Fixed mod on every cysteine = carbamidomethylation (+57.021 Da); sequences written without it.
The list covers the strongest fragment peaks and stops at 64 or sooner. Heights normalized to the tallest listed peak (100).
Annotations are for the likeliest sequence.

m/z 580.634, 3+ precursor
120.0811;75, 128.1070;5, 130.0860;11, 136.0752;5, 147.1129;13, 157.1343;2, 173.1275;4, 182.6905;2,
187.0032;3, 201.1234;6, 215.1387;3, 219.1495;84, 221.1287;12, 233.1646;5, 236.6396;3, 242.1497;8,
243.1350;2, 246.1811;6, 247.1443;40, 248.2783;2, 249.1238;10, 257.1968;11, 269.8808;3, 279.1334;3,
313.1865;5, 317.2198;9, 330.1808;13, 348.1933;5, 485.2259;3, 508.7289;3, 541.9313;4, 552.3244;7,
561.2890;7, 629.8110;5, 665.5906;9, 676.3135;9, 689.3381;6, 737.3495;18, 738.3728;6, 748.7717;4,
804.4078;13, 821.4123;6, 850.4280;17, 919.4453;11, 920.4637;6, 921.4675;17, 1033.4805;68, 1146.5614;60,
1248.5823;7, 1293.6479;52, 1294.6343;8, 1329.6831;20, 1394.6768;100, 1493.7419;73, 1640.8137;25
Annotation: 120.0811 [imm F], 130.0860 [y(1)-NH3], 147.1129 [y(1)], 173.1275 [internal-VT-CO], 201.1234 [internal-VT], 219.1495 [a(2)], 221.1287 [internal-TF-CO], 246.1811 [y(2)], 247.1443 [b(2)], 249.1238 [internal-TF], 317.2198 [y(3)], 330.1808 [internal-FVT-H2O], 348.1933 [internal-FVT], 508.7289 [y(9)-NH3^2+], 561.2890 [y(5)], 676.3135 [y(6)], 689.3381 [y(12)-NH3^2+], 738.3728 [y(13)-H2O^2+], 804.4078 [y(7)], 919.4453 [y(8)], 1033.4805 [y(9)], 1146.5614 [y(10)], 1293.6479 [y(11)], 1394.6768 [y(12)], 1493.7419 [y(13)], 1640.8137 [y(14)]
Call: VFVTFLNDKDEDAVK - 0.99
Elemental formula: C79H122N18O26
Explained intensity: 79%
Bonds covered: 13 of 14
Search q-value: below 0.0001
Precursor neutral mass: 1738.880 Da
Order taken from the database: E11-D12

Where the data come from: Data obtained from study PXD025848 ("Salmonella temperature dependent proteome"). Sample origin: Salmonella enterica subsp. enterica serovar Typhimurium str. 14028S. The study examines how Salmonella Typhimurium adapts its proteome to growth outside the host, combining nutrient-rich (LB) or minimal (PCN) medium with growth temperatures from 8 °C to 37 °C. Whole-cell lysates of wild-type cultures at late-log phase were analysed by label-free quantification, with three biological replicates per condition. Each lower temperature was compared with 37 °C in the same medium. Late-log cells lysed in 9.3 M urea; DTT reduction, iodoacetamide alkylation, LysC/trypsin digestion; nano-LC on PepMap C18 (50 cm, 180 min gradient) with Q Exactive Plus, data-dependent MS/MS, label-free quantification. Sample details: strain: 14028s (NCTC 12023); genotype: wild type; material: whole cell lysate; treatment: growth temperature 20 °C; medium: LB medium. Proteolytic enzyme: trypsin.